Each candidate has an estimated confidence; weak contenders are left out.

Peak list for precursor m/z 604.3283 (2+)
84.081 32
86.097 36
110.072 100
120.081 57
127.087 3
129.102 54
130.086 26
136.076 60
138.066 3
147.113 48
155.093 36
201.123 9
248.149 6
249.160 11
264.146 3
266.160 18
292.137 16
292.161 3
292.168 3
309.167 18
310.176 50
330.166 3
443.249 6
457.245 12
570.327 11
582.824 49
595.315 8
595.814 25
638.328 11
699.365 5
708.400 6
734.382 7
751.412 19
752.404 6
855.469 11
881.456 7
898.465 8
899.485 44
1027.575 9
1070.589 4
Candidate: (+43.01)-HKSIELFYK
Certainty: 98%
Could also be: nothing close
Modifications: carbamylation on the N-terminus
Calculated mass: 1206.6397 Da
Error: +1.9 ppm
Intensity explained: 81%
Bond coverage: 7 of 8
Protein's organism: Homo sapiens
Observed mass: 1206.642 Da
Matched peaks:
110.072,immonium H
136.076,immonium Y
120.081,immonium F
129.102,y1-H2O+
310.176,y2+
147.113,y1+
899.485,y7+
86.097,immonium L/I
84.081,immonium K-NH3
130.086,y1-NH3+
595.814,precursor-NH3++
751.412,b6+
309.167,b2+
292.137,b2-NH3+
457.245,y3+
638.328,b5+
570.327,y4+
201.123,internal SI
1027.575,y8+
595.315,precursor-H2O++
898.465,b7+
881.456,b7-NH3+
734.382,b6-NH3+
443.249,internal SIEL
699.365,y5+
330.166,internal SIE

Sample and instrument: Source species: Homo sapiens. Sample conditions: strain: LoVo. The protease used was trypsin. Dissociation method: HCD.